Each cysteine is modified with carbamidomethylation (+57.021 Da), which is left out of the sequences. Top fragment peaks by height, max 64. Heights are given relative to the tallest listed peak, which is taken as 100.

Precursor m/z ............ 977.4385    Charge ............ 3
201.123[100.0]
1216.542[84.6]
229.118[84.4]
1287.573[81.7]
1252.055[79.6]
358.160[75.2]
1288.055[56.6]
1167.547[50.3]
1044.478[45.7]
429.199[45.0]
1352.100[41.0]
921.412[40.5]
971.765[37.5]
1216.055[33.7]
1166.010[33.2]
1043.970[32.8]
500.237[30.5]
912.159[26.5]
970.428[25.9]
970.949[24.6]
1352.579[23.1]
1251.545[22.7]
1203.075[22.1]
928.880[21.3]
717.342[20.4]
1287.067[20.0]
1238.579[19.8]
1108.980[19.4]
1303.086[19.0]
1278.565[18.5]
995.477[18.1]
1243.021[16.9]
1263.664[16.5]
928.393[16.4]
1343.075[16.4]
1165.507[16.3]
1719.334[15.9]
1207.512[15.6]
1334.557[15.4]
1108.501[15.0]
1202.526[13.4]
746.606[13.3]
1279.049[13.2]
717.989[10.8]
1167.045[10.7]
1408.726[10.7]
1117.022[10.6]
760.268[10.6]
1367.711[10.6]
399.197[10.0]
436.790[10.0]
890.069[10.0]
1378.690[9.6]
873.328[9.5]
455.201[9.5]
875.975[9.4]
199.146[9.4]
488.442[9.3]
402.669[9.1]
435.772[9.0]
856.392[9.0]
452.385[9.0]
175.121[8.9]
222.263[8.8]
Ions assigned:
* 175.121 = y1 +R
* 856.392 = y14²⁺
* 970.428 = y16²⁺ +VE
* 1043.970 = y17²⁺ +F
* 1108.501 = y18²⁺ +E
* 1165.507 = y19²⁺ +N
* 1216.055 = y20²⁺ +T
* 1251.545 = y21²⁺ +A
* 1287.067 = y22²⁺ +A
* 229.118 = b2 +DL
* 358.160 = b3 +E
* 429.199 = b4 +A
* 500.237 = b5 +A
* 1334.557 = b12
* 1207.512 = y20-NH3²⁺
* 1243.021 = y21-NH3²⁺
* 1278.565 = y22-NH3²⁺
* 1343.075 = y23-NH3²⁺
* 1202.526 = b11-NH3
* 201.123 = a2
* 971.765 = p-NH3³⁺
* 1044.478 = y17²⁺ M+1
* 1166.010 = y19²⁺ M+1
Top candidate: DLEAATNEFVEDY[Phospho]SSKFSSEELALR (0.50) / DLEAATNEFVEDYSSKFS[Phospho]SEELALR (0.20) / DLEAATNEFVEDYSSKFSS[Phospho]EELALR (0.15)
The peaks do not settle the modification site.
Precursor neutral mass: 2929.294 Da

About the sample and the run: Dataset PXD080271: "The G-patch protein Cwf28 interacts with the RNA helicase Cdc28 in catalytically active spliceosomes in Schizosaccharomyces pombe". The sample analysed here came from Schizosaccharomyces pombe. Experimental condition: strain: h- cwf28-TAP::KanMX4; genotype: Cwf28 C-terminally TAP-tagged; material: tandem affinity purification eluate from cells; treatment: bait: Cwf28-TAP; medium: YE + 5S, 32 °C; extract: tandem affinity purification, tryptic digest. Digested with trypsin. For these measurements the instrument was LTQ Orbitrap Elite and fragmentation was done by HCD.